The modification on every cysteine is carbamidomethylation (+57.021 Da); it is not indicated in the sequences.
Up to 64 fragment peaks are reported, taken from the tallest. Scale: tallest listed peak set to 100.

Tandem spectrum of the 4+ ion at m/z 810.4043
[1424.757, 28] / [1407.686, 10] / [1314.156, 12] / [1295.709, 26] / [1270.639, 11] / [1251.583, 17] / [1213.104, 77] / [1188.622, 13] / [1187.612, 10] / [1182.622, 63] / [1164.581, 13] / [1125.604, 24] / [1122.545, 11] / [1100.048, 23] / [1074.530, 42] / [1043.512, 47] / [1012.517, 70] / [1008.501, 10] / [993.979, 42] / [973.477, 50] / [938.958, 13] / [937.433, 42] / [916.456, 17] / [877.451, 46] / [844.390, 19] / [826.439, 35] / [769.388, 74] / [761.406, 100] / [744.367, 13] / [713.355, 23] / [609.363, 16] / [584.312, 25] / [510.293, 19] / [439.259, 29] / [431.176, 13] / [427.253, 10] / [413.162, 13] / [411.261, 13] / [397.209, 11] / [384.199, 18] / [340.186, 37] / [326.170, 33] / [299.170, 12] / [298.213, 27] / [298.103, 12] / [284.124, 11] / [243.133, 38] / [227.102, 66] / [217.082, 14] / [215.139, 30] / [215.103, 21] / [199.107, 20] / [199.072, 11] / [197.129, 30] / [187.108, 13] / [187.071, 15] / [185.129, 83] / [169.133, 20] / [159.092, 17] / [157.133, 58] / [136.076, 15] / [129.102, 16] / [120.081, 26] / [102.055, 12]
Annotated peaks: 877.451 y(7); 1008.501 y(8); 1122.545 y(9); 1251.583 y(10); 744.367 y(12)(2+); 844.390 y(14)(2+); 937.433 y(15)(2+); 993.979 y(16)(2+); 1043.512 y(17)(2+); 1100.048 y(18)(2+); 1164.581 y(19)(2+); 1213.104 y(20)(2+); 185.129 b(2); 298.213 b(3); 427.253 b(4); 129.102 y(1)-H2O; 157.133 a(2); 340.186 PEI internal; 439.259 PEIV internal; 102.055 E immonium; 120.081 F immonium; 159.092 W immonium
Candidates, best first:
1. ALLEGESNPEIVIWAEHVENMPSEFRNK | secure
Monoisotopic mass: 3237.5765 Da
Precursor error: +3.6 ppm
Bond coverage: 15 of 27
Species: Homo sapiens
Residues whose order the peaks leave open: A1-L2, G5-N8, A15-E16, H17-V18, P22-K28

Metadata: The biological source of the sample is Homo sapiens. Recorded for this sample: material: FFPE prostate tissue; extract: whole cell protein extract; method: super-SILAC spike-in, SAX fractionation, Q Exactive. Peptides were generated by digestion with trypsin. Precursor fragmentation: HCD.